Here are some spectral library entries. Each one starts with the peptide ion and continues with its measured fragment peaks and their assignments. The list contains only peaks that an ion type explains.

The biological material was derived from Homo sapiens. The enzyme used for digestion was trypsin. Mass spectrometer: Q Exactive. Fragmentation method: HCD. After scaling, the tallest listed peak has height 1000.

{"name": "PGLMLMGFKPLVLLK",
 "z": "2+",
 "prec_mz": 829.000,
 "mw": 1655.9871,
 "peak_list": {"129.102": [321, "y1-18"], "130.086": [170, "y1-17"], "147.113": [355, "y1"], "155.081": [621, "b2"], "211.143": [157, "int. PL"], "217.137": [92, "int. LM-28"], "240.170": [110, "a3"], "245.131": [100, "int. LM"], "260.196": [287, "y2"], "268.165": [1000, "b3"], "302.152": [103, "int. GLM"], "310.212": [220, "int. PLV"], "371.211": [210, "a4"], "373.280": [117, "y3"], "399.206": [430, "b4"], "423.294": [128, "int. PLVL"], "484.294": [256, "a5"], "512.289": [312, "b5"], "536.377": [85, "int. PLVLL"], "643.327": [108, "b6"], "682.483": [299, "y6"], "847.418": [79, "b8"], "1014.667": [272, "y9"], "1389.817": [77, "y12"]}}
Confidence: 0.99

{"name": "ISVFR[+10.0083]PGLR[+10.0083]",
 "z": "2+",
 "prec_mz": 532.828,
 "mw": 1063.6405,
 "peak_list": {"120.081": [187, "immonium F"], "173.129": [328, "a2"], "185.127": [1000, "y1"], "201.123": [310, "b2"], "282.181": [149, "b3-18"], "452.285": [523, "y4"], "476.284": [146, "y8^2"], "523.822": [348, "p-18^2"], "613.363": [102, "b5"], "852.526": [280, "a8"], "880.525": [133, "b8"], "933.542": [511, "y8-18"]}}
Confidence: 0.98

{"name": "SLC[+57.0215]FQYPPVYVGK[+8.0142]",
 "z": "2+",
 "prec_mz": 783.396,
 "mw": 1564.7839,
 "peak_list": {"101.072": [104, "immonium Q"], "120.081": [375, "immonium F"], "133.043": [828, "immonium C(cam)"], "136.076": [189, "immonium Y"], "137.116": [197, "y1-18"], "155.127": [163, "y1"], "169.133": [401, "int. PV-28"], "173.128": [367, "a2"], "197.128": [208, "int. PV"], "201.123": [337, "b2"], "212.148": [385, "y2"], "280.111": [338, "int. C[+57.0215]F-28"], "294.180": [155, "int. PPV"], "308.106": [157, "int. C[+57.0215]F"], "311.215": [142, "y3"], "361.153": [265, "b3"], "436.164": [203, "int. C[+57.0215]FQ"], "457.244": [268, "y8-17^2"], "474.280": [254, "y4"], "556.313": [217, "int. PPVYV"], "670.401": [116, "y6"], "767.452": [1000, "y7"], "930.509": [195, "y8"]}}
Confidence: 0.99